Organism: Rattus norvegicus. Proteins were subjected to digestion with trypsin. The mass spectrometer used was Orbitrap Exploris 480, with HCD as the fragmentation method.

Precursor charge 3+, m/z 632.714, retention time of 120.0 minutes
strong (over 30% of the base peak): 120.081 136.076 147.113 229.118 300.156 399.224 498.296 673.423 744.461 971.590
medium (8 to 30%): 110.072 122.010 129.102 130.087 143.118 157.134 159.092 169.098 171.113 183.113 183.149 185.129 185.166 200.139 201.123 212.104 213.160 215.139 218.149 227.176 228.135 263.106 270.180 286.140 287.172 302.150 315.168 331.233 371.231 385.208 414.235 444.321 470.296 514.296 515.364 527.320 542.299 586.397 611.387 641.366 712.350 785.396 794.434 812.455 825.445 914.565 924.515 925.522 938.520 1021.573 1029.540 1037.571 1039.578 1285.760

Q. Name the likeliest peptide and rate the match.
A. LDAVVIGSGIGGLASAAILAK
Confidence: 99%

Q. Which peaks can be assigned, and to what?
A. y1-H2O at 129.102, y1-NH3 at 130.087, internal AV-CO at 143.118, y1 at 147.113, internal LA-CO at 157.134, internal AV at 171.113, internal LA at 185.129, internal VI-CO at 185.166, y2-H2O at 200.139, a2 at 201.123, internal VI at 213.160, y2 at 218.149, internal IL at 227.176, internal GIG at 228.135, b2 at 229.118, internal AVV at 270.180, internal DAV at 286.140, b3 at 300.156, internal IGSG at 315.168, y3 at 331.233, a4 at 371.231, internal DAVV at 385.208, b4 at 399.224, y4 at 444.321, a5 at 470.296, b5 at 498.296, y5 at 515.364, y6 at 586.397, b6 at 611.387, y7 at 673.423, y8 at 744.461, b9-H2O at 794.434, b9 at 812.455, y10 at 914.565, b10 at 925.522, y11 at 971.590, b12-H2O at 1021.573, b12 at 1039.578, y15 at 1285.760

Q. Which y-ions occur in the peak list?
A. y1, y2, y3, y4, y5, y6, y7, y8, y10, y11 and y15.

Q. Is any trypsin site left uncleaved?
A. The peptide contains none.

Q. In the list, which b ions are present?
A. b2, b3, b4, b5, b6, b9, b10 and b12.

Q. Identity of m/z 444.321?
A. It is y4 at m/z 444.321: the last 4 residues (ILAK), charge 1+.